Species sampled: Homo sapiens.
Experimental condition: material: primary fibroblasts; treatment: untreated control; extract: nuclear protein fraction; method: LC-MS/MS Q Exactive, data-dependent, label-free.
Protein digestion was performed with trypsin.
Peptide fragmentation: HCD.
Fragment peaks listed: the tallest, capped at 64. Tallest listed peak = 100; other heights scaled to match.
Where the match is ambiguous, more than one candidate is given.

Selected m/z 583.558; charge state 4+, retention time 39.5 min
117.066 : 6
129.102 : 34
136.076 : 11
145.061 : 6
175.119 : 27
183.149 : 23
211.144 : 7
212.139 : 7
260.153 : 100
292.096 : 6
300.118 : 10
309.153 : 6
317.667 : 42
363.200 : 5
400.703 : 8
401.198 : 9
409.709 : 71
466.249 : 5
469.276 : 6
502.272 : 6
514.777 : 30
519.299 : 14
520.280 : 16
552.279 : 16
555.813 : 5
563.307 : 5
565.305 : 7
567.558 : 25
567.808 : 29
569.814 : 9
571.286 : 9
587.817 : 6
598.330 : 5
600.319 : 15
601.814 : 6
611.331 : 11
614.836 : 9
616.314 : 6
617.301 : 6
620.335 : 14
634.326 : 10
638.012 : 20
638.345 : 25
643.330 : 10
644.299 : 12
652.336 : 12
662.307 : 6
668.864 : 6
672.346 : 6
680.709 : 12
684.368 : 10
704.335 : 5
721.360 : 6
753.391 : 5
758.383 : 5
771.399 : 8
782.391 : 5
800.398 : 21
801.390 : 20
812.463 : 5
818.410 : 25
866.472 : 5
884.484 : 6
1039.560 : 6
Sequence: SGM[Oxidation]KIGRIEDVTPIPSDSTRR
Assignment confidence: secure, 99%
Competing matches: n/a
Elemental formula: C96H167N31O34S
Matched intensity: 77%
Taxon: Homo sapiens
Ions assigned:
117.066 : 6 [a2]
129.102 : 34 [unassigned]
136.076 : 11 [unassigned]
145.061 : 6 [b2]
175.119 : 27 [y1]
183.149 : 23 [internal PI-CO]
211.144 : 7 [internal PI]
212.139 : 7 [unassigned]
260.153 : 100 [y4(2+)]
292.096 : 6 [b3]
300.118 : 10 [internal PSD]
309.153 : 6 [y5-NH3(2+)]
317.667 : 42 [y5(2+)]
363.200 : 5 [unassigned]
400.703 : 8 [y7-H2O(2+)]
401.198 : 9 [y7-NH3(2+)]
409.709 : 71 [y7(2+)]
466.249 : 5 [y8(2+)]
469.276 : 6 [b5-CH4SO]
502.272 : 6 [y4-NH3]
514.777 : 30 [y9(2+)]
519.299 : 14 [y4]
520.280 : 16 [unassigned]
552.279 : 16 [b10(2+)]
555.813 : 5 [unassigned]
563.307 : 5 [unassigned]
565.305 : 7 [y10(2+)]
567.558 : 25 [precursor-CH4SO(4+)]
567.808 : 29 [precursor-CH4SO(4+) iso1]
569.814 : 9 [unassigned]
571.286 : 9 [unassigned]
587.817 : 6 [unassigned]
598.330 : 5 [unassigned]
600.319 : 15 [y16(3+)]
601.814 : 6 [b11(2+)]
611.331 : 11 [unassigned]
614.836 : 9 [y11(2+)]
616.314 : 6 [y5-H2O]
617.301 : 6 [y5-NH3]
620.335 : 14 [unassigned]
634.326 : 10 [y5]
638.012 : 20 [y17(3+)]
638.345 : 25 [y17(3+) iso1]
643.330 : 10 [b12-H2O(2+)]
644.299 : 12 [internal PSDSTR]
652.336 : 12 [b12(2+)]
662.307 : 6 [unassigned]
668.864 : 6 [unassigned]
672.346 : 6 [y12(2+)]
680.709 : 12 [y18(3+)]
684.368 : 10 [unassigned]
704.335 : 5 [y6-NH3]
721.360 : 6 [y6]
753.391 : 5 [unassigned]
758.383 : 5 [unassigned]
771.399 : 8 [unassigned]
782.391 : 5 [unassigned]
800.398 : 21 [y7-H2O]
801.390 : 20 [y7-NH3]
812.463 : 5 [unassigned]
818.410 : 25 [y7]
866.472 : 5 [unassigned]
884.484 : 6 [unassigned]
1039.560 : 6 [unassigned]